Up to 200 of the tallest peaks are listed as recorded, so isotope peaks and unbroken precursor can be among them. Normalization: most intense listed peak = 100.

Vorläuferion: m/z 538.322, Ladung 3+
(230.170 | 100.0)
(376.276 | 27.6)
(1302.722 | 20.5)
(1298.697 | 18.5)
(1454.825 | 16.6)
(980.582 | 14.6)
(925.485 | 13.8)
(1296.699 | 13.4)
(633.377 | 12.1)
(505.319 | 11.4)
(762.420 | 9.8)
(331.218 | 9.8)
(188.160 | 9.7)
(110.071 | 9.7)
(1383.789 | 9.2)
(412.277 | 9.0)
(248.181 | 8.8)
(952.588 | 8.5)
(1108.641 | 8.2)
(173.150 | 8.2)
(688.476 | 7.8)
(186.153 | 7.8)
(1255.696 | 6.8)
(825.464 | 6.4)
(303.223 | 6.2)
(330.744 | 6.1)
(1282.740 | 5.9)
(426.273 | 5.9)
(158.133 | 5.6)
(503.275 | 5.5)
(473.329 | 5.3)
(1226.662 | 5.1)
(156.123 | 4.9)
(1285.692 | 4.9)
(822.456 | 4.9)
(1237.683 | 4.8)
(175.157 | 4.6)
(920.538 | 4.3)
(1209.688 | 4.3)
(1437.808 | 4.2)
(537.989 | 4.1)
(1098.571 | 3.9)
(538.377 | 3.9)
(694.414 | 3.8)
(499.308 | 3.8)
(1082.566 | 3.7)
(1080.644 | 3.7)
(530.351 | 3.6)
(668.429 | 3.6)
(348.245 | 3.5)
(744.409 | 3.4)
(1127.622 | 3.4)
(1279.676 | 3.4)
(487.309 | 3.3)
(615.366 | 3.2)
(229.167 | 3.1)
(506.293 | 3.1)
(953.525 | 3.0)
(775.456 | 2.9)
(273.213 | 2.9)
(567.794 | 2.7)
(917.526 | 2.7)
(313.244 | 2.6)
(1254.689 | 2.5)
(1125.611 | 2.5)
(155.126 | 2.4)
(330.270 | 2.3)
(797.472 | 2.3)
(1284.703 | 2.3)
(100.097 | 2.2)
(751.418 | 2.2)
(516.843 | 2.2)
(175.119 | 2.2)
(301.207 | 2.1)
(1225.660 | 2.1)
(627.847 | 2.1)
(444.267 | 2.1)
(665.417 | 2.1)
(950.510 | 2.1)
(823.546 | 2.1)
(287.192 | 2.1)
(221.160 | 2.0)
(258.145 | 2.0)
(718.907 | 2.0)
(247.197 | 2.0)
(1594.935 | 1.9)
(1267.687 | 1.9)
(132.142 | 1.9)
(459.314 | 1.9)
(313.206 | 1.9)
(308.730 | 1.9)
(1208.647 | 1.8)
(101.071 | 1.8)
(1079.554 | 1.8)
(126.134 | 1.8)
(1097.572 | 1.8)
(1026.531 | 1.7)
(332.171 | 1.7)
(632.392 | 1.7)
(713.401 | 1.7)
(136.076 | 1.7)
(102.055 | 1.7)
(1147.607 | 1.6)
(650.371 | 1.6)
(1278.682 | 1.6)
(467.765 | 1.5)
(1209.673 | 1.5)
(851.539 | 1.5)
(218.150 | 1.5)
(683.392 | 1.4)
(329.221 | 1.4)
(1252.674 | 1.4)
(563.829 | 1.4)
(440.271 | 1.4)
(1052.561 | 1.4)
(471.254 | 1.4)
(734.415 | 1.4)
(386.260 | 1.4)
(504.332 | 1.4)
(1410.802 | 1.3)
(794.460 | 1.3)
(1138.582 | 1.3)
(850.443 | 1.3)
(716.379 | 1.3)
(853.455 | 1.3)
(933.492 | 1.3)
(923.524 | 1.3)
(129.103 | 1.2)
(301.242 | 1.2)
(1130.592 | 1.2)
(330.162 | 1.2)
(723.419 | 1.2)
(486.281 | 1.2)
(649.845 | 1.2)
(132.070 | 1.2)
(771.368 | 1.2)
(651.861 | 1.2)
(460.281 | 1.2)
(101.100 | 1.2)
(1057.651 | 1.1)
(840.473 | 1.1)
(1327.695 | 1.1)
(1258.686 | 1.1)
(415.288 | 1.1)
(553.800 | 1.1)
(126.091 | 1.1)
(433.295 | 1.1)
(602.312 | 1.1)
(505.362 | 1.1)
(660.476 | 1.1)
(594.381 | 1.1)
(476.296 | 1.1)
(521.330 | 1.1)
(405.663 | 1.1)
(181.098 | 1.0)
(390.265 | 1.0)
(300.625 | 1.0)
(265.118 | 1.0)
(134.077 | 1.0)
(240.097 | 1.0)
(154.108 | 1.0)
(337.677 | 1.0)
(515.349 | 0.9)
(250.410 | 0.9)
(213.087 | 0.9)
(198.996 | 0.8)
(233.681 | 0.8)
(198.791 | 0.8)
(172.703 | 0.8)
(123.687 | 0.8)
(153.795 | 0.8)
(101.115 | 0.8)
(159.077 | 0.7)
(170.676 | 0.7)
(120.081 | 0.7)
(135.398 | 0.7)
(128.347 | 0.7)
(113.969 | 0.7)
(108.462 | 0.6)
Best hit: (+229.16)-TK(+229.16)YEQEK(+229.16)
Estimated probability: 99%
Modifications: a TMT 6/10/11-plex tag on the N-terminus, a TMT 6/10/11-plex tag on K2 and a TMT 6/10/11-plex tag on K7
Formula: C64[13C]12H124N13[15N]3O21
Explained intensity: 40%
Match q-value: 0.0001
Protein's organism: Homo sapiens
Observed mass: 1611.944 Da
Residues the ladder does not order: none
Peak labels: 230.170 is intact tag, 376.276 is y1, 980.582 is b4, 925.485 is y5, 633.377 is y3, 505.319 is y2, 762.420 is y4, 331.218 is b1, 952.588 is a4, 1108.641 is b5, 688.476 is b2, 303.223 is a1, 1282.740 is y6, 426.273 is b3^2, 1237.683 is b6, 1209.688 is a6, 1080.644 is a5, 744.409 is y4-H2O, 487.309 is y2-H2O, 615.366 is y3-H2O, 823.546 is a3, 101.071 is Imm-Q, 126.134 is reporter, 136.076 is Imm-Y, 102.055 is Imm-E, 650.371 is int. K(+229.16)YE, 851.539 is b3, 660.476 is a2

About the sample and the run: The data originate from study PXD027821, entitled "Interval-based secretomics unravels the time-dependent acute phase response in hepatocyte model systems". Sample species: Homo sapiens. Recorded for this sample: material: secretome (cell culture supernatant). For digestion, trypsin was used. Instrument: Q Exactive.